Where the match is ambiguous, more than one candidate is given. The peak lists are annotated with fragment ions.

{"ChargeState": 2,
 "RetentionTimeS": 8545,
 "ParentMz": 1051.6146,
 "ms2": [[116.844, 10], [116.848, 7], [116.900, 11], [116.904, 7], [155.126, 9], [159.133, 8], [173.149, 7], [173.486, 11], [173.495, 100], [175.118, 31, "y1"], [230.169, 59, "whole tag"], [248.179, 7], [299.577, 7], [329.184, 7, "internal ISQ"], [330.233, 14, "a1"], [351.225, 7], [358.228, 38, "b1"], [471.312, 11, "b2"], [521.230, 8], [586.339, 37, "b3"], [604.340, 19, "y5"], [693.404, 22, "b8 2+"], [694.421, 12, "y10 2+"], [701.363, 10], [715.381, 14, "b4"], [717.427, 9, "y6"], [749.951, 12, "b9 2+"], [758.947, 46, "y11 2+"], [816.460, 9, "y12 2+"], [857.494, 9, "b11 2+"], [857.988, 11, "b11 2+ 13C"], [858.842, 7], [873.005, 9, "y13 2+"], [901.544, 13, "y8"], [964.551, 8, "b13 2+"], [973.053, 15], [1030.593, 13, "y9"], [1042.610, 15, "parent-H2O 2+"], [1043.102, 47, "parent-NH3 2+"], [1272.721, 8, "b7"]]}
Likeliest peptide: (tmt)-QLDEK(tmt)EALISQLTR (0.99)
Theoretical neutral mass: 2101.2149 Da; Matched intensity: 67%; Bonds covered: 11 of 13; Stretches of unproven order: S10-Q11, L12-T13

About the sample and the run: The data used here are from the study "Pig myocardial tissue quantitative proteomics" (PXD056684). Source species: Sus scrofa domesticus. The sample: strain: Large White; material: myocardial tissue. The peptides result from digestion with trypsin. Fragmentation by HCD; spectra measured on Orbitrap Fusion.